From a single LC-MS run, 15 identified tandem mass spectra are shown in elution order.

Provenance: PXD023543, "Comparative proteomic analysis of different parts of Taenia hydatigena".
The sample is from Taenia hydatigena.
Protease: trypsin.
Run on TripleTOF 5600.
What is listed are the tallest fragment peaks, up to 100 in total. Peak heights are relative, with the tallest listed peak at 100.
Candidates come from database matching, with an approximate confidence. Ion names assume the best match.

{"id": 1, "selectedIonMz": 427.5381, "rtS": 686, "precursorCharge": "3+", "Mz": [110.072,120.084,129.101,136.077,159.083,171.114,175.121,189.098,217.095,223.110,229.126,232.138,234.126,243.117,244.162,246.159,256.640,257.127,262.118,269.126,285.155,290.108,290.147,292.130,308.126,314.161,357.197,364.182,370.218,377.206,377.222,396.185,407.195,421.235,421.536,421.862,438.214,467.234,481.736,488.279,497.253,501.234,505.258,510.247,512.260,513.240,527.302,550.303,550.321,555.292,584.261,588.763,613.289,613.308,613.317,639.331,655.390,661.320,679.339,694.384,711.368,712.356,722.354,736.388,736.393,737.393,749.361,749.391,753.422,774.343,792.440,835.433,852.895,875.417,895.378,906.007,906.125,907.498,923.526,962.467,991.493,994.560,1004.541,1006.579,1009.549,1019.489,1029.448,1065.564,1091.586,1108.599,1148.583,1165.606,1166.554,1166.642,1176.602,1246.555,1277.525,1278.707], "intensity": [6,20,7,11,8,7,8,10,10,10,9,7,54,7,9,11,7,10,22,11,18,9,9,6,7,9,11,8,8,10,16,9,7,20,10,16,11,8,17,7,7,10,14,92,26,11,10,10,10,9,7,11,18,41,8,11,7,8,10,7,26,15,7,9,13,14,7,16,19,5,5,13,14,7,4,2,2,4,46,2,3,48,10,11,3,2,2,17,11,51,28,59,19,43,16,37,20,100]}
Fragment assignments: 175.121 -> y1, 246.159 -> y2, 512.260 -> y4, 613.308 -> y5, 438.214 -> y7²⁺, 962.467 -> y8, 481.736 -> y8²⁺, 1019.489 -> y9, 510.247 -> y9²⁺, 1166.554 -> y10, 262.118 -> b2, 229.126 -> y2-NH3, 501.234 -> y9-H2O²⁺, 234.126 -> a2, 421.536 -> precursor-H2O³⁺, 421.862 -> precursor-NH3³⁺, 292.130 -> int. FGS, 308.126 -> int. GSY, 110.072 -> imm H, 120.084 -> imm F, 136.077 -> imm Y
Putative IDs:
- NFGSYVTHEAR (very strong)
Neutral mass: 1279.592 Da

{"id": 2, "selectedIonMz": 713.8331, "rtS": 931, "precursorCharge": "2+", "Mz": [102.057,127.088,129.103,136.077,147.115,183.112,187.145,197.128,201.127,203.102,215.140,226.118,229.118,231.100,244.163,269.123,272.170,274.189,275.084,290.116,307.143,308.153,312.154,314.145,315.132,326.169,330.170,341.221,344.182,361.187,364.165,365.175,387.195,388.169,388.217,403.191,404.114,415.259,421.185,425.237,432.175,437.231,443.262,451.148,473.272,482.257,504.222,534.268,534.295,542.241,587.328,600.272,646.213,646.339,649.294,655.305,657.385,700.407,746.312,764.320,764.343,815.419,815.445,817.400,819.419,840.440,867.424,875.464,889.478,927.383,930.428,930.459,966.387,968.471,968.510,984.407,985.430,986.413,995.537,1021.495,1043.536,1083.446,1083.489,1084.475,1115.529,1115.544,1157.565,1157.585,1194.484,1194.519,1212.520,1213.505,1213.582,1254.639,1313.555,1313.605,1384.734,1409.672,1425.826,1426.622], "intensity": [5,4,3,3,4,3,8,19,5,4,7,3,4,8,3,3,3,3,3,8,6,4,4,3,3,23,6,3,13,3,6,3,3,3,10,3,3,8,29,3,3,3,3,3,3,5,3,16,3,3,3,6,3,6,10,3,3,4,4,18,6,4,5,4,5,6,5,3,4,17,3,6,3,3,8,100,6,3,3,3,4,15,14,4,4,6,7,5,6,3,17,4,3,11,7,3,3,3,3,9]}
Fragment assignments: 147.115 -> y1, 307.143 -> y2, 364.165 -> y3, 421.185 -> y4, 534.268 -> y5, 649.294 -> y6, 764.320 -> y7, 927.383 -> y8, 984.407 -> y9, 1083.489 -> y10, 542.241 -> y10²⁺, 1212.520 -> y11, 1313.555 -> y12, 215.140 -> b2, 344.182 -> b3, 129.103 -> y1-H2O, 290.116 -> y2-NH3, 746.312 -> y7-H2O, 966.387 -> y9-H2O, 1194.519 -> y11-H2O, 197.128 -> b2-H2O, 326.169 -> b3-H2O, 425.237 -> b4-H2O, 482.257 -> b5-H2O, 187.145 -> a2, 229.118 -> int. EV, 451.148 -> int. GYDD, 136.077 -> imm Y
Putative IDs:
- LTEVGYDDIGGC[Carbamidomethyl]K (strong)
Neutral mass: 1425.652 Da

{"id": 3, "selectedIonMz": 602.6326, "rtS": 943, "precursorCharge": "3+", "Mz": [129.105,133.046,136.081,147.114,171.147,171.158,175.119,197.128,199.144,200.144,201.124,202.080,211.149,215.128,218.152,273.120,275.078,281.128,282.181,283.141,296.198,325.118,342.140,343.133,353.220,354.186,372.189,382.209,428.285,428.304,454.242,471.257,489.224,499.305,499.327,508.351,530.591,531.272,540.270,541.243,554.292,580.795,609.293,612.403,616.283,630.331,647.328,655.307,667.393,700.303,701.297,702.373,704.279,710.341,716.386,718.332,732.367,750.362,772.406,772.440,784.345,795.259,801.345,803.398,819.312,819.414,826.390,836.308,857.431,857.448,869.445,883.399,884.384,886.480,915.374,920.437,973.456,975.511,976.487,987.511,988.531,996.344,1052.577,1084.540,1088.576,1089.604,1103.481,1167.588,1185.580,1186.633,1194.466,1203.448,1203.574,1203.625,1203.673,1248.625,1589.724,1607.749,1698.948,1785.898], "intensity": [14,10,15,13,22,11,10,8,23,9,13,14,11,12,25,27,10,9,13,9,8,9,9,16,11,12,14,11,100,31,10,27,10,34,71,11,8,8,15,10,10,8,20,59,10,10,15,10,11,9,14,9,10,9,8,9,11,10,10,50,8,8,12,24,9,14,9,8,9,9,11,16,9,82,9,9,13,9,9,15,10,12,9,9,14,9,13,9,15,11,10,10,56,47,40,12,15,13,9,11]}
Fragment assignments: 147.114 -> y1, 218.152 -> y2, 428.285 -> y4, 499.327 -> y5, 612.403 -> y6, 772.440 -> y7, 886.480 -> y8, 987.511 -> y9, 1088.576 -> y10, 1248.625 -> y11, 1607.749 -> y15, 199.144 -> b2, 471.257 -> b5, 718.332 -> b7, 1194.466 -> b11, 201.124 -> y2-NH3, 869.445 -> y8-NH3, 616.283 -> y11-NH3²⁺, 1589.724 -> y15-H2O, 382.209 -> b4-H2O, 540.270 -> b6-H2O, 700.303 -> b7-H2O, 701.297 -> b7-NH3, 801.345 -> b8-H2O, 171.147 -> a2, 202.080 -> int. SN, 273.120 -> int. SNA, 282.181 -> int. LAP, 353.220 -> int. APLA, 372.189 -> int. VSNA
Putative IDs:
- VVSNASC[Carbamidomethyl]TTNC[Carbamidomethyl]LAPLAK (very strong)
Neutral mass: 1804.876 Da

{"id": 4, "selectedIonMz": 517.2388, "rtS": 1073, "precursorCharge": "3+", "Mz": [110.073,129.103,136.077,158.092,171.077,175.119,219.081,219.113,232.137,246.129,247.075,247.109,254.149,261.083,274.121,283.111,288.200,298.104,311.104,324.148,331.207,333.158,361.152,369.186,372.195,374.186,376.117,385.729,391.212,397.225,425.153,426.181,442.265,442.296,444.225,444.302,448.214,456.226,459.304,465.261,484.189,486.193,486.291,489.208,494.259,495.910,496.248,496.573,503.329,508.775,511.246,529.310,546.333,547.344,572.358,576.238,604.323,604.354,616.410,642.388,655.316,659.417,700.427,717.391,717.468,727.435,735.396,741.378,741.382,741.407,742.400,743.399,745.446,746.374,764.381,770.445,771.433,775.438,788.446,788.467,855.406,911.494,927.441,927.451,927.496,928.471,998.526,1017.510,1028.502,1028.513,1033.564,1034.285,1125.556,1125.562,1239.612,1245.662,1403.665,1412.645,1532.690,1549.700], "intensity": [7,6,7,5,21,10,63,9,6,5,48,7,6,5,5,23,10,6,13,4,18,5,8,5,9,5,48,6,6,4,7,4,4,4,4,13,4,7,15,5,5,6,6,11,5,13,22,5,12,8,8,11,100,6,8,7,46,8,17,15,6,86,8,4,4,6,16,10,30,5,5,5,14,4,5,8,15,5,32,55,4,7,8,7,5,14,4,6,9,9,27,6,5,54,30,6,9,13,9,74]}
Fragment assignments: 175.119 -> y1, 232.137 -> y2, 331.207 -> y3, 604.323 -> y5, 741.382 -> y6, 927.451 -> y7, 1028.513 -> y8, 1125.562 -> y9, 1239.612 -> y10, 311.104 -> b2, 425.153 -> b3, 158.092 -> y1-NH3, 247.109 -> b2-CH4SO, 361.152 -> b3-CH4SO, 283.111 -> a2, 495.910 -> precursor-CH4SO³⁺, 511.246 -> precursor-H2O³⁺, 1549.700 -> precursor, 110.073 -> imm H, 136.077 -> imm Y, 496.248 -> precursor-CH4SO³⁺ isotope
Putative IDs:
- M[Oxidation]YNPTWHC[Carbamidomethyl]IVGR (very strong)
Neutral mass: 1548.695 Da

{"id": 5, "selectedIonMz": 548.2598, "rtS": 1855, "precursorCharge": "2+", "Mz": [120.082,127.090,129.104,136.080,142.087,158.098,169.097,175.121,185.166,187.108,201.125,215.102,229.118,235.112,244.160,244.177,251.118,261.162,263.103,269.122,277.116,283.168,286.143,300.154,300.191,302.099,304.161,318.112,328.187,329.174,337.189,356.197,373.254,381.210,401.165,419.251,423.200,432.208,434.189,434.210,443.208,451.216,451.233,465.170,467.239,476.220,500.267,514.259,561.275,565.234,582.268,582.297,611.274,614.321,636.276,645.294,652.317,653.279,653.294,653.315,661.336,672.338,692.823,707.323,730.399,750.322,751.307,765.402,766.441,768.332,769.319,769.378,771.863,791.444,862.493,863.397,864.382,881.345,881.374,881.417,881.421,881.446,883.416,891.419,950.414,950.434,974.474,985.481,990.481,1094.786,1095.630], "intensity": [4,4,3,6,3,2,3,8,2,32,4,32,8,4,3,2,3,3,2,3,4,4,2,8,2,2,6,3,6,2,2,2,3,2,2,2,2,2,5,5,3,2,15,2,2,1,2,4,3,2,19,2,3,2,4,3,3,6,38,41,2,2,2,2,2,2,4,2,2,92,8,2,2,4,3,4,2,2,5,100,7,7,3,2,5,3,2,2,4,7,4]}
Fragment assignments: 175.121 -> y1, 304.161 -> y2, 451.233 -> y3, 582.268 -> y4, 653.315 -> y5, 768.332 -> y6, 881.417 -> y7, 215.102 -> b2, 328.187 -> b3, 443.208 -> b4, 514.259 -> b5, 645.294 -> b6, 434.210 -> y3-NH3, 565.234 -> y4-NH3, 636.276 -> y5-NH3, 750.322 -> y6-H2O, 751.307 -> y6-NH3, 863.397 -> y7-H2O, 864.382 -> y7-NH3, 432.208 -> y7-H2O²⁺, 187.108 -> a2, 300.191 -> a3, 201.125 -> int. ID-CO, 229.118 -> int. ID, 277.116 -> int. FE, 300.154 -> int. IDA, 318.112 -> int. DAM, 120.082 -> imm F
Putative IDs:
- DVIDAMFER (very strong)
Neutral mass: 1094.505 Da

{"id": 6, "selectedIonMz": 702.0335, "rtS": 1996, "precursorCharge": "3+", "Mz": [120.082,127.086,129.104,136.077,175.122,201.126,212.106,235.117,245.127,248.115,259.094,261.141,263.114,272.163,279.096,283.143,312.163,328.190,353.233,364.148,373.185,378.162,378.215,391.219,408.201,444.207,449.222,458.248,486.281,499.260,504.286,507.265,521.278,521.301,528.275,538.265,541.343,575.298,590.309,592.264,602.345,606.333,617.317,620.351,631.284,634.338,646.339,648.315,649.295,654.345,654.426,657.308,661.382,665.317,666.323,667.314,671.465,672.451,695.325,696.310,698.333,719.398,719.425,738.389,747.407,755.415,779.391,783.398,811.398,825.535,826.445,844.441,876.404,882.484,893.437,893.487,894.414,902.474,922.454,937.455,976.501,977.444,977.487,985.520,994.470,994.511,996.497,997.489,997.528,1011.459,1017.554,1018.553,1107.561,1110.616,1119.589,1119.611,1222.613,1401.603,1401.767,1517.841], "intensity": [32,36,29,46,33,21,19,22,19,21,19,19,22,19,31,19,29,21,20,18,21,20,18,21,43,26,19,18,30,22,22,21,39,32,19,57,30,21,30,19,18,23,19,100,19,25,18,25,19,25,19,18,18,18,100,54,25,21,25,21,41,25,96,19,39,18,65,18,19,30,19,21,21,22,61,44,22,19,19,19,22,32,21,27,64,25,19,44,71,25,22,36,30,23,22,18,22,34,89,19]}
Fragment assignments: 175.122 -> y1, 538.265 -> y4, 666.323 -> y5, 779.391 -> y6, 893.437 -> y7, 994.511 -> y8, 1107.561 -> y9, 1222.613 -> y10, 408.201 -> b5, 521.278 -> b6, 261.141 -> b6²⁺, 620.351 -> b7, 719.425 -> b8, 882.484 -> b9, 997.528 -> b10, 499.260 -> b10²⁺, 606.333 -> b12²⁺, 648.315 -> y5-H2O, 649.295 -> y5-NH3, 876.404 -> y7-NH3, 976.501 -> y8-H2O, 977.487 -> y8-NH3, 783.398 -> y13-H2O²⁺, 248.115 -> b3-H2O, 602.345 -> b7-H2O, 654.345 -> b13-H2O²⁺, 444.207 -> int. DITN, 120.082 -> imm F, 136.077 -> imm Y
Putative IDs:
- GAHAAIVVYDITNLQSFER (very strong)
Neutral mass: 2103.079 Da

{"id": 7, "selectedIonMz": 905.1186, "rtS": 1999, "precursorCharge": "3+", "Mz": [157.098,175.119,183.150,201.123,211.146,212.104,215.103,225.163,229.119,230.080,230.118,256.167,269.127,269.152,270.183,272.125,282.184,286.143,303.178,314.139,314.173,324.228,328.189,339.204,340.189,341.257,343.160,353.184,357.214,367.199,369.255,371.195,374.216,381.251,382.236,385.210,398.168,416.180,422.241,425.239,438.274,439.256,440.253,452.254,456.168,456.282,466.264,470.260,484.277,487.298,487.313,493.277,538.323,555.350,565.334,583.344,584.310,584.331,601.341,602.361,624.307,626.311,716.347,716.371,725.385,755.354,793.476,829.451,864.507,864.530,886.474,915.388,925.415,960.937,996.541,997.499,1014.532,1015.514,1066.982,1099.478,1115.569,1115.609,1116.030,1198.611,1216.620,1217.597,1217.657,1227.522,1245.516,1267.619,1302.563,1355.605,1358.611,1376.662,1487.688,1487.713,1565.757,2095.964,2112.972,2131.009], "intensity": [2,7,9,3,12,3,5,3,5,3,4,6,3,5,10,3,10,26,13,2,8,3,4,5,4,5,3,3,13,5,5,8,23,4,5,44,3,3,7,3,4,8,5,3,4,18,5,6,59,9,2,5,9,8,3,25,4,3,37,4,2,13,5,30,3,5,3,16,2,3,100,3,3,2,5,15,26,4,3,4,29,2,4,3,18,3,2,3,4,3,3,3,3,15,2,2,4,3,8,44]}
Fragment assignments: 175.119 -> y1, 303.178 -> y2, 374.216 -> y3, 487.298 -> y4, 601.341 -> y5, 716.371 -> y6, 829.451 -> y7, 886.474 -> y8, 1014.532 -> y9, 1115.569 -> y10, 1216.620 -> y11, 1376.662 -> y12, 925.415 -> y17²⁺, 960.937 -> y18²⁺, 2131.009 -> y20, 215.103 -> b2, 328.189 -> b3, 385.210 -> b4, 484.277 -> b5, 583.344 -> b6, 793.476 -> b8, 864.530 -> b9, 2112.972 -> b21, 584.310 -> y5-NH3, 996.541 -> y9-H2O, 997.499 -> y9-NH3, 1198.611 -> y11-H2O, 1487.688 -> y13-H2O, 367.199 -> b4-H2O, 466.264 -> b5-H2O, 565.334 -> b6-H2O, 2095.964 -> b21-NH3, 357.214 -> a4, 456.282 -> a5, 555.350 -> a6, 157.098 -> int. GV, 183.150 -> int. PL-CO, 201.123 -> int. DL-CO, 211.146 -> int. PL, 229.119 -> int. DL, 256.167 -> int. GVV, 270.183 -> int. LGV, 282.184 -> int. PLA, 339.204 -> int. PLAG, 343.160 -> int. LDN, 381.251 -> int. VPLA, 440.253 -> int. PLAGT
Putative IDs:
- VDLGVVPLAGTADEC[Carbamidomethyl]TTQGLDNLAQR (very strong)
Neutral mass: 2712.334 Da

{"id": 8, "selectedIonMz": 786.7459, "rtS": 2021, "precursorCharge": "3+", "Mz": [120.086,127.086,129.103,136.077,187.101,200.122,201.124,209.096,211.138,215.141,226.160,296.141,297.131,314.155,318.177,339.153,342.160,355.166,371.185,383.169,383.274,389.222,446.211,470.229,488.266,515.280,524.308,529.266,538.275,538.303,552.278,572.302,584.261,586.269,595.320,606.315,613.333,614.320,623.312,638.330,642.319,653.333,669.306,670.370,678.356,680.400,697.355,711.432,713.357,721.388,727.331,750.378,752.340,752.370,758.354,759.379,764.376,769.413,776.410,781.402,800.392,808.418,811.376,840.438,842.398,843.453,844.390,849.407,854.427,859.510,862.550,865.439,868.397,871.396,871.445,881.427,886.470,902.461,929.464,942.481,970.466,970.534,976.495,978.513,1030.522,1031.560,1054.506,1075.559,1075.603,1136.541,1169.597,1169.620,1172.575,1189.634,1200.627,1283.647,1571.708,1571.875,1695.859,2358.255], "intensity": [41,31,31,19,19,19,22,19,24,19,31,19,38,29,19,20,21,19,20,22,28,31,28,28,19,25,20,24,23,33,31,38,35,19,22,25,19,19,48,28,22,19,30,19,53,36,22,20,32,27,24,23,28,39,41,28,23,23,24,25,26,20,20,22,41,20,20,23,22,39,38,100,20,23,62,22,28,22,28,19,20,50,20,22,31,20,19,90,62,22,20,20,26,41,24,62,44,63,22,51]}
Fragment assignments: 552.278 -> y5, 623.312 -> y6, 752.370 -> y7, 865.439 -> y8, 978.513 -> y9, 1075.559 -> y10, 538.303 -> y10²⁺, 1189.634 -> y11, 595.320 -> y11²⁺, 515.280 -> b5, 758.354 -> b7, 871.445 -> b8, 970.534 -> b9, 1169.620 -> b11, 1283.647 -> b12, 129.103 -> y1-H2O, 201.124 -> y2-NH3, 1172.575 -> y11-NH3, 854.427 -> b8-NH3, 976.495 -> b18-H2O²⁺, 843.453 -> a8, 524.308 -> int. PLLEA, 136.077 -> imm Y
Putative IDs:
- KGSLEDQIVQANPLLEAYGNAK (very strong)
Neutral mass: 2357.216 Da

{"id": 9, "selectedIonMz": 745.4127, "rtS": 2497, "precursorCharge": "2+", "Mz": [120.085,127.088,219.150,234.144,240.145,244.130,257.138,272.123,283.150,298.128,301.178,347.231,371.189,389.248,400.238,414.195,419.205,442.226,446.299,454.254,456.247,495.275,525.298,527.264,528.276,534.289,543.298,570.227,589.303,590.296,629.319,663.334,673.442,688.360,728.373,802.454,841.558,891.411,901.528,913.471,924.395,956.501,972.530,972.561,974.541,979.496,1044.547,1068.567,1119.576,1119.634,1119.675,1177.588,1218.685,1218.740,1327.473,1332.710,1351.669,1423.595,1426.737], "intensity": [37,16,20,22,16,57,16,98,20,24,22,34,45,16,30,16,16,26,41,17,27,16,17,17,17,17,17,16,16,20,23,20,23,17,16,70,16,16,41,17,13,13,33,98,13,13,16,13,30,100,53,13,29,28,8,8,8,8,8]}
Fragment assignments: 234.144 -> y2, 347.231 -> y3, 446.299 -> y4, 802.454 -> y7, 901.528 -> y8, 972.561 -> y9, 1119.634 -> y10, 1218.685 -> y11, 272.123 -> b3, 371.189 -> b4, 589.303 -> b6, 688.360 -> b7, 1044.547 -> b10, 244.130 -> a3, 414.195 -> int. AVEN
Putative IDs:
- DGVVFAVENIVLSK (very strong)
Neutral mass: 1488.811 Da

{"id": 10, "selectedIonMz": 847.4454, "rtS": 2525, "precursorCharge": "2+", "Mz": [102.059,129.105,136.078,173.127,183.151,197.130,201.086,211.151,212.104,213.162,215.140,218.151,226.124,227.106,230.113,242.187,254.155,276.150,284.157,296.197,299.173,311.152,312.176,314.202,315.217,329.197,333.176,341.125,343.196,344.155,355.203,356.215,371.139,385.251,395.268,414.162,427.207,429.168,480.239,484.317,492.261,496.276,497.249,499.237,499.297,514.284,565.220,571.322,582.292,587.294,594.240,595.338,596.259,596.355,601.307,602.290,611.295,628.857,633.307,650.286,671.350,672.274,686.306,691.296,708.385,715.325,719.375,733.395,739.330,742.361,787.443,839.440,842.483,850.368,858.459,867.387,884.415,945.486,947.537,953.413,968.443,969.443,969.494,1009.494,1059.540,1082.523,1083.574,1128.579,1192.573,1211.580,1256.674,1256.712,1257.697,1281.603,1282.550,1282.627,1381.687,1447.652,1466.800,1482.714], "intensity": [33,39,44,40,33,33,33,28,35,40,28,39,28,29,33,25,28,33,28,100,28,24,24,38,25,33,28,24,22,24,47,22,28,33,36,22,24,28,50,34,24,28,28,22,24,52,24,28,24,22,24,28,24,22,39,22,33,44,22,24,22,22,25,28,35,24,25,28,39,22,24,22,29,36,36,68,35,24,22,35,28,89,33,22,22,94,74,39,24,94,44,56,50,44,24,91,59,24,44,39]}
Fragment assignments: 218.151 -> y2, 333.176 -> y3, 480.239 -> y4, 611.295 -> y5, 739.330 -> y6, 867.387 -> y7, 968.443 -> y8, 1281.603 -> y11, 213.162 -> b2, 314.202 -> b3, 484.317 -> b5, 850.368 -> y7-NH3, 1192.573 -> y10-H2O, 296.197 -> b3-H2O, 395.268 -> b4-H2O, 595.338 -> b6-H2O
Putative IDs:
- VLTVAELTQQMFDAK (very strong)
Neutral mass: 1692.876 Da

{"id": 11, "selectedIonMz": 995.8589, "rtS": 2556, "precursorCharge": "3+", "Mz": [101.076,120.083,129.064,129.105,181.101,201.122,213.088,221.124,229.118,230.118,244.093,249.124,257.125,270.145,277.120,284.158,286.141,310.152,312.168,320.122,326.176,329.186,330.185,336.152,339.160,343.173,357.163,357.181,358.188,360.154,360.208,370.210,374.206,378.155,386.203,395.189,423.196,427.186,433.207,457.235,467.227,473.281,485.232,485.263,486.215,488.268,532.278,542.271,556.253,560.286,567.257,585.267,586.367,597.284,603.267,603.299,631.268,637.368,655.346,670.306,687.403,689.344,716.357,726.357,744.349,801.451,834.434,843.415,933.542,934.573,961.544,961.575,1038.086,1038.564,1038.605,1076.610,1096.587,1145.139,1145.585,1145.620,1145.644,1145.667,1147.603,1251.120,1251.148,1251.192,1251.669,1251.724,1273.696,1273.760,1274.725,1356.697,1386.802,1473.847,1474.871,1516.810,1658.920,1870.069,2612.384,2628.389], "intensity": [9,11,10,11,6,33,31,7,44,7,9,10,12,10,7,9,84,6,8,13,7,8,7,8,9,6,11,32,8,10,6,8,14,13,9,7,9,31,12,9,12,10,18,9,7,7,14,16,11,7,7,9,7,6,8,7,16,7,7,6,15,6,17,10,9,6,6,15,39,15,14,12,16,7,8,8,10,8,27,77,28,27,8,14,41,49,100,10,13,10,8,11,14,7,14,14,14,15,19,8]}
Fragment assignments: 473.281 -> y4, 586.367 -> y5, 687.403 -> y6, 933.542 -> y8, 1145.620 -> y10, 637.368 -> y11²⁺, 1386.802 -> y12, 1473.847 -> y13, 801.451 -> y15²⁺, 1658.920 -> y16, 1038.086 -> y20²⁺, 1145.139 -> y22²⁺, 1251.192 -> y24²⁺, 229.118 -> b2, 286.141 -> b3, 357.181 -> b4, 485.232 -> b5, 343.173 -> y3-NH3, 2612.384 -> y25-NH3, 339.160 -> b4-H2O, 467.227 -> b5-H2O, 201.122 -> a2, 257.125 -> int. GAQ, 320.122 -> int. DGF, 360.154 -> int. PDF, 370.210 -> int. LGAQ, 433.207 -> int. DGFL, 631.268 -> int. PDVDGF, 120.083 -> imm F
Putative IDs:
- DLGAQPDVDGFLVGGASLKPDFVTIINAR (very strong)
Neutral mass: 2984.555 Da

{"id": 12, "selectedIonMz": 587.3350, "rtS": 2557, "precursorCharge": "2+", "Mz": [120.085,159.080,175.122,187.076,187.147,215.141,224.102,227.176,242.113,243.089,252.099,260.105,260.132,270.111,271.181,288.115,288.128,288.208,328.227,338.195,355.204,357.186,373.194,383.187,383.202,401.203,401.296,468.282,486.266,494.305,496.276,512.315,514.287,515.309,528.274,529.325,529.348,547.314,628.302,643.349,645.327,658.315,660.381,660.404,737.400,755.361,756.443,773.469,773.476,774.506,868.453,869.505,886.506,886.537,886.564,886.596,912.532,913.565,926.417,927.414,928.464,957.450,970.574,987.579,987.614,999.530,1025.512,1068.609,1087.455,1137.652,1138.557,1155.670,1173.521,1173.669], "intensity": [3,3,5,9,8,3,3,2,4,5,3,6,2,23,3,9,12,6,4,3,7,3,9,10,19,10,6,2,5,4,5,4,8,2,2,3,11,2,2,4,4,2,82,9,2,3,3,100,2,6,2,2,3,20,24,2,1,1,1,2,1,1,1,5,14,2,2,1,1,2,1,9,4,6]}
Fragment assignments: 175.122 -> y1, 288.208 -> y2, 529.348 -> y4, 660.381 -> y5, 773.469 -> y6, 886.564 -> y7, 987.614 -> y8, 494.305 -> y8²⁺, 288.115 -> b3, 401.203 -> b4, 514.287 -> b5, 645.327 -> b6, 271.181 -> y2-NH3, 512.315 -> y4-NH3, 643.349 -> y5-NH3, 756.443 -> y6-NH3, 970.574 -> y8-NH3, 270.111 -> b3-H2O, 383.187 -> b4-H2O, 496.276 -> b5-H2O, 755.361 -> b7-H2O, 868.453 -> b8-H2O, 1173.669 -> precursor, 215.141 -> int. TL, 227.176 -> int. LI, 260.105 -> int. MQ
Putative IDs:
- DATLIMQLLR (very strong)
Neutral mass: 1172.655 Da

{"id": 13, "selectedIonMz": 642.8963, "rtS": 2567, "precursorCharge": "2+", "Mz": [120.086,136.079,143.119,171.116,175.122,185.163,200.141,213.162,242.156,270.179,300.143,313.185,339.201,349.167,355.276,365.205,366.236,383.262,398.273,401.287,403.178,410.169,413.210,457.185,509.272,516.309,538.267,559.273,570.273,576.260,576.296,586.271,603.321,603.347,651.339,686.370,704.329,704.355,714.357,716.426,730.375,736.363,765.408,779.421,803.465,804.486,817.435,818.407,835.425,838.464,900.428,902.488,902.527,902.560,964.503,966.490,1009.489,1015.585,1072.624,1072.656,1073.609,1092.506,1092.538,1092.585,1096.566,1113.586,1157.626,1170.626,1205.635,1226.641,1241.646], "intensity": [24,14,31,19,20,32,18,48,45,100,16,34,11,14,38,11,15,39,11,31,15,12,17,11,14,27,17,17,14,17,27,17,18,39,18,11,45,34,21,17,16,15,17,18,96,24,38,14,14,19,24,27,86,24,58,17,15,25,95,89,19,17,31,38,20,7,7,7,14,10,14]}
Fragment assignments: 175.122 -> y1, 401.287 -> y3, 516.309 -> y4, 603.347 -> y5, 716.426 -> y6, 803.465 -> y7, 902.527 -> y8, 1072.624 -> y10, 213.162 -> b2, 270.179 -> b3, 383.262 -> b4, 185.163 -> a2, 403.178 -> int. SLSD
Putative IDs:
- VLGIVSLSDILR (very strong)
Neutral mass: 1283.778 Da

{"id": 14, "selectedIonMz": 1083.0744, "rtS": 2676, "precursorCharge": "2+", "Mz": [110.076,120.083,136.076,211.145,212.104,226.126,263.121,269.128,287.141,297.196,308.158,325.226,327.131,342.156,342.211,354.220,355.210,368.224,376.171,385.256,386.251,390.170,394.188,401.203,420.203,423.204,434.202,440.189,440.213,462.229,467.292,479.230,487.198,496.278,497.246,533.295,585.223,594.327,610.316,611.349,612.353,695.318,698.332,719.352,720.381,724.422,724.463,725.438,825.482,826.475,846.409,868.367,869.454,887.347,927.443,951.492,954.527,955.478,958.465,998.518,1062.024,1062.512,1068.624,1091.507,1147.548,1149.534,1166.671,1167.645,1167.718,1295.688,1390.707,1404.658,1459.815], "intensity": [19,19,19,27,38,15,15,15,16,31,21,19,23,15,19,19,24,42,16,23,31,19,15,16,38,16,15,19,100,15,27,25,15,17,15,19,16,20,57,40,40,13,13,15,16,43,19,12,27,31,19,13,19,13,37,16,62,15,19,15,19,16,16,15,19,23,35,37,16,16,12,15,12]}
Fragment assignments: 385.256 -> y3, 611.349 -> y5, 724.422 -> y6, 825.482 -> y7, 954.527 -> y8, 1166.671 -> y10, 610.316 -> b7, 368.224 -> y3-NH3, 594.327 -> y5-NH3, 212.104 -> int. GPG, 440.213 -> int. PGGLD, 136.076 -> imm Y
Putative IDs:
- LGPGGLDPYEVIETLPEPLR (strong)
Neutral mass: 2164.134 Da

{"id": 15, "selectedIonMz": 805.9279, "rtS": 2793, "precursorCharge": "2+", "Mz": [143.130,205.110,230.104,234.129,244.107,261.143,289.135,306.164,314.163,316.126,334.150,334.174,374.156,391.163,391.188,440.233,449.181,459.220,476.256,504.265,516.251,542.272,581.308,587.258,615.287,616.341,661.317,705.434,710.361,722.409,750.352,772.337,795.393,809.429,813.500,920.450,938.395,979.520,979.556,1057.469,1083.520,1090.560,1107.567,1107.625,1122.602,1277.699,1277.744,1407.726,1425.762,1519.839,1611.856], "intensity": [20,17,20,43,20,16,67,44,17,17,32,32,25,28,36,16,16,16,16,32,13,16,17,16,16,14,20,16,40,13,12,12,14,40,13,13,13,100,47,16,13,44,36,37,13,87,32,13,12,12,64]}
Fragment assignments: 710.361 -> y6, 809.429 -> y7, 979.556 -> y9, 1107.625 -> y10, 1277.699 -> y12, 334.150 -> b2, 504.265 -> b4, 1090.560 -> y10-NH3, 1407.726 -> y13-NH3, 615.287 -> b5-NH3, 306.164 -> a2
Putative IDs:
- WFGIQGLVESYIAK (strong)
Neutral mass: 1609.841 Da